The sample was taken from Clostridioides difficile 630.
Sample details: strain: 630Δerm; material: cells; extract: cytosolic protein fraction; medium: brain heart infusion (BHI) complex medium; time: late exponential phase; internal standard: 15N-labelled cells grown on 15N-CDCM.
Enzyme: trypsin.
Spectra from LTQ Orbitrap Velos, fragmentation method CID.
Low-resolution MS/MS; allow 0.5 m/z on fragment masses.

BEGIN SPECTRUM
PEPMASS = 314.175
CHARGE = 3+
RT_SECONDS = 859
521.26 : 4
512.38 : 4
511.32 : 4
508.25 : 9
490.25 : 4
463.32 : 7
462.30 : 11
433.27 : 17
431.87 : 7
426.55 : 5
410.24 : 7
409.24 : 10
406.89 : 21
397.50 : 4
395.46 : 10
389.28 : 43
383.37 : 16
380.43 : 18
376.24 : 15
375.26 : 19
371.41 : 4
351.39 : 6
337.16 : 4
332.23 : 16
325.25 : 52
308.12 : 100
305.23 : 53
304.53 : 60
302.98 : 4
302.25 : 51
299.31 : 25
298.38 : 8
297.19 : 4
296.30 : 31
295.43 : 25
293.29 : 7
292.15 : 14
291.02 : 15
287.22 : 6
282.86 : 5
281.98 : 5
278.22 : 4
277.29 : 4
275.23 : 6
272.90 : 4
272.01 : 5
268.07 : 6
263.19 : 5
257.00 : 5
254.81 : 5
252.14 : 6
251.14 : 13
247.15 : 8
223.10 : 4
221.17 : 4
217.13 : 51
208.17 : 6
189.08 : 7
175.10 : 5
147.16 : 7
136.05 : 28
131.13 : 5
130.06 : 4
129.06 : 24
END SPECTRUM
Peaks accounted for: 129.06: y1-H2O; 136.05: immonium Y; 147.16: y1; 217.13: y4 2+; 296.30: b5-H2O 2+; 305.23: b5 2+; 308.12: prec-H2O 3+; 325.25: y6 2+; 332.23: y3; 389.28: y7 2+; 433.27: y4; 508.25: b4
Rank 1: YKSETGKK
Confidence: 99%
Modified residues: none | Chemical formula: C41H69N11O14 | Intensity explained: 46% | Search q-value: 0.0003 | Protein's organism: Clostridioides difficile | Residues whose order the peaks leave open: S3-E4, G6-K7